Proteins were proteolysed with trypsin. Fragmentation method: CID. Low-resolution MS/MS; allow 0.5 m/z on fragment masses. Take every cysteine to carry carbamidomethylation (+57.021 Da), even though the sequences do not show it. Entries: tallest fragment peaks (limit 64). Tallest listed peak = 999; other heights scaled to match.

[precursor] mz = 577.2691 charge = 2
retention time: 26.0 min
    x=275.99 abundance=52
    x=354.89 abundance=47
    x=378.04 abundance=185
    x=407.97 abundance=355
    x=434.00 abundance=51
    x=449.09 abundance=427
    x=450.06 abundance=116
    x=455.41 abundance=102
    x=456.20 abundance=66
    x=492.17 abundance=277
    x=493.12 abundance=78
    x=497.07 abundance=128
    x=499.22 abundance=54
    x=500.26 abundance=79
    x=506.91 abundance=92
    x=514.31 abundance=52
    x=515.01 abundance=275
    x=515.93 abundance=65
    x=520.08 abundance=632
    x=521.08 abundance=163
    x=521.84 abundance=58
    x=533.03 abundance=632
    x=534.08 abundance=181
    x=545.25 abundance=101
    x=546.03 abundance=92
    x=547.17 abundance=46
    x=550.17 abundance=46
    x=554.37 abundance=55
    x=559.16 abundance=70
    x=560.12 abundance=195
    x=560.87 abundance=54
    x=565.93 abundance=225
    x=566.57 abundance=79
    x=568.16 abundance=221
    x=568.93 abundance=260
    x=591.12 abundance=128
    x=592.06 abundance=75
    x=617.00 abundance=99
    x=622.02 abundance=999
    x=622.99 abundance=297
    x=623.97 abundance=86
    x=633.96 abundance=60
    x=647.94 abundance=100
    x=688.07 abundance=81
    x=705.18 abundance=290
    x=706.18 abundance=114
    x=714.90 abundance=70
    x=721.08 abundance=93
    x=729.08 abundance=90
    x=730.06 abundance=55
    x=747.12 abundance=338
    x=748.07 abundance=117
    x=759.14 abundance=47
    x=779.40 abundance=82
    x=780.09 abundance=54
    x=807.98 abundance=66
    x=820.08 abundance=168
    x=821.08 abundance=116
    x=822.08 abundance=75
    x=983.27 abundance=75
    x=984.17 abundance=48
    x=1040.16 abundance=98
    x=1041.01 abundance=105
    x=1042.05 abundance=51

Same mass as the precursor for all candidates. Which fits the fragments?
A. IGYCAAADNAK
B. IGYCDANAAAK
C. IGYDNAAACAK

C
The number of matched b and y ions is 6 for A, 6 for B and 10 for C.

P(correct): 99%
Annotated peaks:
520.08 → y5
449.09 → y4 or b4
705.18 → y7 or b7
492.17 → y9 2+
568.16 → precursor-H2O 2+
378.04 → y3
521.08 → y5 isotope
591.12 → y6
1040.16 → y10
983.27 → y9
984.17 → y9 isotope
759.14 → b8-NH3